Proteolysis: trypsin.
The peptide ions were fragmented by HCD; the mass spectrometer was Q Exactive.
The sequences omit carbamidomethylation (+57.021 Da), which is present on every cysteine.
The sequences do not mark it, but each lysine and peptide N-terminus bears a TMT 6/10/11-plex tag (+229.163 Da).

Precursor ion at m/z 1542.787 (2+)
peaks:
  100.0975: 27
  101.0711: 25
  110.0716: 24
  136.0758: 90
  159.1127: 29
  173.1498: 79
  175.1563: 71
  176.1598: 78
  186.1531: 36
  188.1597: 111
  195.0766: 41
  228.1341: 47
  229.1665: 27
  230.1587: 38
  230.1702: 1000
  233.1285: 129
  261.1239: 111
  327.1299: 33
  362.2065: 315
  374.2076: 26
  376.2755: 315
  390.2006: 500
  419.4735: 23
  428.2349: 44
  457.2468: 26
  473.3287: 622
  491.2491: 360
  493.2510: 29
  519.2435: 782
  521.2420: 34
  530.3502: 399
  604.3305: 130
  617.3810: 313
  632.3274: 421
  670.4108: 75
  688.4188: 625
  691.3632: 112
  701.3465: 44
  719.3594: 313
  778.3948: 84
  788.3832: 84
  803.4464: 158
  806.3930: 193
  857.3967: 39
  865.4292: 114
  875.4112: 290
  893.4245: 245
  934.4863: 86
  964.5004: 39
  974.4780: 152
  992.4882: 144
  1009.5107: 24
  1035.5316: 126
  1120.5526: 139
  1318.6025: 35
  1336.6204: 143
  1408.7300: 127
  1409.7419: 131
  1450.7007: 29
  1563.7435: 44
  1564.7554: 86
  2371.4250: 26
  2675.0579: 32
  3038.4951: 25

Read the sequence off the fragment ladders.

Precursor m/z 1542.787, charge 2+, neutral mass 3083.559 Da.

y series read C-terminus first; origin at water plus a proton (19.018):
y1 376.2755: +357.2577 = K(+229.16)
y2 473.3287: +97.0532 = P
y3 530.3502: +57.0215 = G
y4 617.3810: +87.0308 = S
y5 688.4188: +71.0378 = A
y6 803.4464: +115.0276 = D
y7 934.4863: +131.0399 = M
y8 1035.5316: +101.0453 = T
y ion 1408.7300: +373.1984 = an unassigned stretch
Step from the last y ion to MH+: 1675.84 = an unassigned stretch

Here is the b series, read from the N-terminus and starting from a proton (1.007):
b1 390.2006: +389.1933 = C(+57.02) with the terminal +229.16
b2 519.2435: +129.0429 = E
b3 632.3274: +113.0839 = L/I
b4 719.3594: +87.0320 = S
b5 806.3930: +87.0336 = S
b6 893.4245: +87.0315 = S
b7 992.4882: +99.0637 = V
b8 1120.5526: +128.0644 = Q
b10 1336.6204: +216.0678 = perhaps D + T, or E + S (order unknown)
b12 1563.7435: +227.1231 = perhaps A + R, or L/I + N, or Q + V (order unknown)

Given the precursor mass, the b ion at 1563.7435 and the y ion at 1408.7300 break bonds that are 113.10 apart: L/I

What the steps support is CELSSSVQ[gap 216.0678][gap 227.1231]L[gap 373.1984]TMDASGPK; they leave the rest open. Any L could be I.

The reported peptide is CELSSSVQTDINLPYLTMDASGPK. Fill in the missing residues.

TD weighs 216.075, for the gap of 216.0678.
IN weighs 227.127, for the gap of 227.1231.
PYL weighs 373.200, for the gap of 373.1984.
Calculated mass 3083.556 Da; observed 3083.559 Da.

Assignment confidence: 99%
Explained peaks: [(230.17, "intact tag"), (519.24, "b2"), (688.42, "y5"), (473.33, "y2"), (390.20, "b1"), (632.33, "b3"), (530.35, "y3"), (491.25, "a2"), (362.21, "a1"), (376.28, "y1"), (617.38, "y4"), (719.36, "b4"), (875.41, "b6-H2O"), (893.42, "b6"), (806.39, "b5"), (803.45, "y6"), (974.48, "b7-H2O"), (992.49, "b7"), (1336.62, "b10"), (1120.55, "b8"), (1409.74, "y11 M+1"), (604.33, "a3"), (233.13, "PY-CO internal"), (1408.73, "y11"), (1035.53, "y8"), (865.43, "a6"), (691.36, "a4"), (261.12, "PY internal"), (136.08, "Imm-Y"), (934.49, "y7"), (778.39, "a5"), (788.38, "b5-H2O"), (670.41, "y5-H2O"), (228.13, "VQ internal"), (701.35, "b4-H2O"), (1563.74, "b12"), (964.50, "a7"), (1318.60, "b10-H2O"), (374.21, "LPY internal"), (101.07, "Imm-Q")]